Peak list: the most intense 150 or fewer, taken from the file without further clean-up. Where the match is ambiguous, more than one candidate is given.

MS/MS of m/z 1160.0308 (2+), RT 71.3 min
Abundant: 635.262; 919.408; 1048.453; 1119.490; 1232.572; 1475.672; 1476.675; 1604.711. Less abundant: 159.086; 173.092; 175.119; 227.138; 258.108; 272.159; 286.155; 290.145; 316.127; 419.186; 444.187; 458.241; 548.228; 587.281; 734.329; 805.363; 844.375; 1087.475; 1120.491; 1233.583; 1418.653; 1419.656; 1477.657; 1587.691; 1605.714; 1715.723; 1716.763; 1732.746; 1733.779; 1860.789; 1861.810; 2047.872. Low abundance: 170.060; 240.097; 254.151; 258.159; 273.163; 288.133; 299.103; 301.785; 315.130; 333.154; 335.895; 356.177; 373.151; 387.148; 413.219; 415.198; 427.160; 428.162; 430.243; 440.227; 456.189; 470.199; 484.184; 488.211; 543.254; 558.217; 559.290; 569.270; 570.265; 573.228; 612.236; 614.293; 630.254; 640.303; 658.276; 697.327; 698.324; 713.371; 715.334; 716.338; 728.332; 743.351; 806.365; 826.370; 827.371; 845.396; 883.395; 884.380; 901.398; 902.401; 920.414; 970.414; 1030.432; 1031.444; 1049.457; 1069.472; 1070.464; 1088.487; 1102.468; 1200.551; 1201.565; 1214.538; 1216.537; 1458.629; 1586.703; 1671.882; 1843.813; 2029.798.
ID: TAVWEQEGWLAENAVSEEDR
Est. probability: 99%
Other contenders: none
Molecular formula: C100H147N27O37
Share of listed intensity explained: 87%
Backbone bonds with an ion: 18 of 19
From protein: RRM domain-containing protein (SMACR_06729, A0A8S8ZQ38)
Position in protein: 195-214
Taxon: Sordaria macrospora
Order not fixed by the main ion series: T1-A2
Assignments: 173.092 -> b2; 175.119 -> y1; 240.097 -> int(EQ-H2O); 254.151 -> b3-H2O; 258.108 -> int(EQ); 258.159 -> int(VW-CO); 272.159 -> b3; 273.163 -> b3 iso1; 286.155 -> int(VW); 288.133 -> int(WE-CO); 290.145 -> y2; 315.130 -> int(QEG); 316.127 -> int(WE); 373.151 -> int(EGW); 387.148 -> int(EQE); 415.198 -> int(VWE); 419.186 -> y3; 430.243 -> a4; 440.227 -> b4-H2O; 444.187 -> int(WEQ); 458.241 -> b4; 543.254 -> int(VWEQ); 548.228 -> y4; 569.270 -> b5-H2O; 573.228 -> int(WEQE); 587.281 -> b5; 635.262 -> y5; 697.327 -> b6-H2O; 715.334 -> b6; 716.338 -> b6 iso1; 734.329 -> y6; 805.363 -> y7; 806.365 -> y7 iso1; 826.370 -> b7-H2O; 827.371 -> b7-H2O iso1; 844.375 -> b7; 883.395 -> b8-H2O; 884.380 -> b8-NH3; 901.398 -> b8; 902.401 -> b8 iso1; 919.408 -> y8; 920.414 -> y8 iso1; 1030.432 -> y9-H2O; 1031.444 -> y9-H2O iso1; 1048.453 -> y9; 1049.457 -> y9 iso1; 1069.472 -> b9-H2O; 1070.464 -> b9-NH3; 1087.475 -> b9; 1088.487 -> b9 iso1; 1102.468 -> y10-NH3; 1119.490 -> y10; 1120.491 -> y10 iso1; 1200.551 -> b10; 1201.565 -> b10 iso1; 1232.572 -> y11; 1233.583 -> y11 iso1; 1418.653 -> y12; 1419.656 -> y12 iso1; 1458.629 -> y13-NH3; 1475.672 -> y13; 1476.675 -> y13 iso1; 1586.703 -> y14-H2O; 1587.691 -> y14-NH3; 1604.711 -> y14; 1605.714 -> y14 iso1; 1715.723 -> y15-NH3; 1732.746 -> y15; 1843.813 -> y16-H2O; 1861.810 -> y16; 2047.872 -> y17

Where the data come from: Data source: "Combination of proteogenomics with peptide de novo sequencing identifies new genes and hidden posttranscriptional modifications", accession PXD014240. The sample material stems from Sordaria macrospora. The sample: strain: R19027 (wild type); genotype: wild type; genome: PRJNA391581; material: mycelium; time: 7 days; medium: BMM liquid medium; method: trypsin digestion, pH 8. Enzyme used for proteolysis: trypsin.